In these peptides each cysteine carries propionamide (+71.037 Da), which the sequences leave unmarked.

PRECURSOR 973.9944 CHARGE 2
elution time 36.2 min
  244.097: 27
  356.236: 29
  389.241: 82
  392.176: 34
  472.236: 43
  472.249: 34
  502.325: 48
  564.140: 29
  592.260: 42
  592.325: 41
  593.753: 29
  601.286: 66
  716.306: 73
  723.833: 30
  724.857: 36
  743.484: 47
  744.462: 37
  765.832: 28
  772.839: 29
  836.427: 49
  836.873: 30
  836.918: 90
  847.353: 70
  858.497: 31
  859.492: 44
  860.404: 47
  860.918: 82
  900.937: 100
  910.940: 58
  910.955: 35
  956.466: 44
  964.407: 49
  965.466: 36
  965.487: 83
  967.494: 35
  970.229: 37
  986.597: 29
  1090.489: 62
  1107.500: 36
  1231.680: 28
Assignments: 389.241 y(3); 502.325 y(4); 858.497 y(7); 986.597 y(8); 1231.680 y(10); 860.404 y(14)^2; 472.236 b(4); 601.286 b(5); 716.306 b(6); 847.353 b(7); 836.427 b(14)^2; 900.937 b(15)^2; 593.753 b(10)-H2O^2; 965.487 p-NH3^2
Ranked matches:
* KVEN(deam)EDMNKDQILLEK: 0.95
PTMs: deamidation on N4; Chemical formula: C82H139N21O31S; Intensity explained: 42%; Bonds covered: 11 of 15; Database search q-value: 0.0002; Source protein: Septin-2 (SEPTIN2, Q15019); Location: 310-325; Protein's organism: Homo sapiens; Order not fixed by the main ion series: K1-V2, E3-N4, D10-I12

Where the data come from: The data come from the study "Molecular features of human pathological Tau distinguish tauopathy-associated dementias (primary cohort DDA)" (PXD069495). The sample was sourced from Homo sapiens. The sample: material: cerebral cortex; clinical group: chronic traumatic encephalopathy; extract: sarkosyl-insoluble fraction. Enzyme used for proteolysis: trypsin. Tandem mass spectra were obtained on timsTOF Pro.